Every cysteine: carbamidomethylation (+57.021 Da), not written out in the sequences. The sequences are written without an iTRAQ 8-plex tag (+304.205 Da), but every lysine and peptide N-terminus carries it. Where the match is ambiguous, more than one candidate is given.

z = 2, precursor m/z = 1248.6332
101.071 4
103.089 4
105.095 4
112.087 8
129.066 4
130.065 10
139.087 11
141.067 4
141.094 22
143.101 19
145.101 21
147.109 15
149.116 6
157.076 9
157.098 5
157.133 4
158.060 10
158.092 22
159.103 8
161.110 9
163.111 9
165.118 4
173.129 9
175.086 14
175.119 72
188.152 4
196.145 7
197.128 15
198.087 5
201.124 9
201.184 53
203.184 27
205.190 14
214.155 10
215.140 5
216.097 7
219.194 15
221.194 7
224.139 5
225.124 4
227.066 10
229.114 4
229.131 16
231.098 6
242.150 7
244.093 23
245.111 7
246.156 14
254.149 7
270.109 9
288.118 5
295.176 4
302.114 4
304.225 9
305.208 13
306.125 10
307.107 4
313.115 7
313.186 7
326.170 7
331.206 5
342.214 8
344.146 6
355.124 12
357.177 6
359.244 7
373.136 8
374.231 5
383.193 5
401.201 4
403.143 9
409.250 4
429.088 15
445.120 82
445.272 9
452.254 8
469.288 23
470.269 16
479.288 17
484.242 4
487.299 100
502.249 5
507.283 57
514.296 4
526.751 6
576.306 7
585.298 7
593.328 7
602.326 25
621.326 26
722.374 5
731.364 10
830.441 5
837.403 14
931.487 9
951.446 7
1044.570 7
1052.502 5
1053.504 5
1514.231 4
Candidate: W[Oxidation]NTDNTLGTEITVEDQLAR (90%)
Formula: C99[13C]7H170N29[15N]O39
Calculated mass: 2495.2447 Da
Mass error: +2.9 ppm
Bond coverage: 15 of 18
Measured neutral mass: 2495.252 Da
Residues whose order the peaks leave open: L7-E10
Annotation: {"487.299": "y(4)", "175.119": "y(1)", "507.283": "b(1)", "621.326": "b(2)", "602.326": "y(5)", "469.288": "y(4)-H2O", "158.092": "y(1)-NH3", "479.288": "a(1)", "470.269": "y(4)-NH3", "229.131": "y(2)-NH3", "246.156": "y(2)", "837.403": "b(4)", "305.208": "intact tag", "355.124": "int. EDQ-H2O", "731.364": "y(6)", "931.487": "y(8)", "270.109": "int. GTE-H2O", "373.136": "int. EDQ", "112.087": "immonium R-NH3", "342.214": "y(3)-NH3", "951.446": "b(5)", "593.328": "a(2)", "359.244": "y(3)", "313.186": "int. QLA", "585.298": "y(5)-NH3", "1044.570": "y(9)", "344.146": "int. VED", "357.177": "int. DQL", "830.441": "y(7)", "722.374": "b(3)", "1053.504": "b(6) 13C", "1052.502": "b(6)", "288.118": "int. GTE", "101.071": "immonium Q", "401.201": "int. LGTE"}

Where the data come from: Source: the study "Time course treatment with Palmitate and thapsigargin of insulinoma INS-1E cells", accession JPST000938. The sample is from Rattus rattus. Experimental condition: material: INS-1E insulinoma cells; strain: INS-1E. Digestion protease: trypsin. Spectra were recorded on LTQ Orbitrap Velos using HCD fragmentation.